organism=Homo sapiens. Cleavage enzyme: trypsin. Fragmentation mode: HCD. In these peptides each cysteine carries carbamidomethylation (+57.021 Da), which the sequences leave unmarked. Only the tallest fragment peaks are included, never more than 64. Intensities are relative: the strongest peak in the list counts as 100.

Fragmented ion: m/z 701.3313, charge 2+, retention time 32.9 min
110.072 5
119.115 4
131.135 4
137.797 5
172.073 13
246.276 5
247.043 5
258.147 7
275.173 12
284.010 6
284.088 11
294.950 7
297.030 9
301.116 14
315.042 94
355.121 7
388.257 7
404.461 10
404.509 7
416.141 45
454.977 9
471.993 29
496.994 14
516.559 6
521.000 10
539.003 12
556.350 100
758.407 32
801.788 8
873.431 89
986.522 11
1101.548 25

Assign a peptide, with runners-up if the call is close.
NGEN(+0.98)IDSDPALQK 99%

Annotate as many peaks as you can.
- b2, 172.073
- y2-NH3, 258.147
- y2, 275.173
- b3-NH3, 284.088
- b3, 301.116
- y3, 388.257
- b4, 416.141
- y5, 556.350
- y7, 758.407
- y8, 873.431
- y9, 986.522
- y10, 1101.548